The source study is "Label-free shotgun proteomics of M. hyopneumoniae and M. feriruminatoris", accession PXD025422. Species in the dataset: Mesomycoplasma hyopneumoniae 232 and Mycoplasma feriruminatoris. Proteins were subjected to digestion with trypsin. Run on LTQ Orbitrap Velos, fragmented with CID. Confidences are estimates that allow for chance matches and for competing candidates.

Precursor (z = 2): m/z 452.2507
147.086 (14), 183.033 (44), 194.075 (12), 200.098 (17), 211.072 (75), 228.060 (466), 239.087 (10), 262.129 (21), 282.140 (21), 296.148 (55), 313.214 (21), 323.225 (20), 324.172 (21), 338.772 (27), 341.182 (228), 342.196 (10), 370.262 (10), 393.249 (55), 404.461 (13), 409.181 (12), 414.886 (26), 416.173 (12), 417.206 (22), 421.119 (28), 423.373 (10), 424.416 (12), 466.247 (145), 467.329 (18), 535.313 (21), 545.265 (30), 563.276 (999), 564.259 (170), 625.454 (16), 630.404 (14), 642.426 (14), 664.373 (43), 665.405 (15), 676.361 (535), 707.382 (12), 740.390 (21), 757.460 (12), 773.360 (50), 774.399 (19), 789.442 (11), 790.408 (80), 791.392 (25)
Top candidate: LNLPGFDK - 99%
PTMs: none
Calculated mass: 902.4862 Da
Mass error: +0.8 ppm
Explained intensity: 50%
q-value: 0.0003
Taxon: Mesomycoplasma hyopneumoniae
Order not shown by the fragments: P4-F6, D7-K8
Peak assignments: {"262.129": "y2", "282.140": "y5^2", "313.214": "a3", "545.265": "y5-H2O", "563.276": "y5", "676.361": "y6", "773.360": "y7-NH3", "790.408": "y7"}